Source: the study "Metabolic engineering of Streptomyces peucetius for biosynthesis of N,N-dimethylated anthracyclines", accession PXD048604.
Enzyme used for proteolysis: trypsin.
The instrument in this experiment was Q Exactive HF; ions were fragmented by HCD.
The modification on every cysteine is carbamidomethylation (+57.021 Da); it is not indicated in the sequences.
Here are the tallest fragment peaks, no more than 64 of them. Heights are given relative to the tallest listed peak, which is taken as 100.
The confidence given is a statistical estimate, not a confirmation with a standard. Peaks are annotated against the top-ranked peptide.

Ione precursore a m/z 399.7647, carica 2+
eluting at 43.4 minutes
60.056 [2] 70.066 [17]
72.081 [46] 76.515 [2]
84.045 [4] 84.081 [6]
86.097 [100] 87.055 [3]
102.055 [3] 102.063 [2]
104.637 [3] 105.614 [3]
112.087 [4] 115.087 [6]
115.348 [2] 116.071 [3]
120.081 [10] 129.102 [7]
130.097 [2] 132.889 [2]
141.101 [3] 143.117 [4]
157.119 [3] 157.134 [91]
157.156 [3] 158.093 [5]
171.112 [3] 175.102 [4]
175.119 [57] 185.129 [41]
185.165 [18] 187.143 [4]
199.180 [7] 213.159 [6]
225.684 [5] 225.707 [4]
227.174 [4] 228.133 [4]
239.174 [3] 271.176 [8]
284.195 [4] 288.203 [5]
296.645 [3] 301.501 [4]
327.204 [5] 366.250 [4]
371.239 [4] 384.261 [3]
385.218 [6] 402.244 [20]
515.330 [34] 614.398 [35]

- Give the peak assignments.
  86.097 (imm L/I), 157.134 (a2), 175.119 (y1), 72.081 (imm V), 185.129 (b2), 614.398 (y5), 515.330 (y4), 402.244 (y3), 185.165 (int. LV-CO), 271.176 (y2-NH3), 385.218 (y3-NH3), 213.159 (int. LV), 288.203 (y2), 327.204 (int. VIN), 158.093 (y1-NH3), 284.195 (b3), 228.133 (int. IN), 112.087 (imm R-NH3), 87.055 (imm N)

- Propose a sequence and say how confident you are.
  ALVINLR
Confidence in the match: near certain, 99%
Other possibilities: -

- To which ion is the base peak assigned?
  m/z 86.097 is due to imm L/I, that is, the immonium ion of leucine or isoleucine.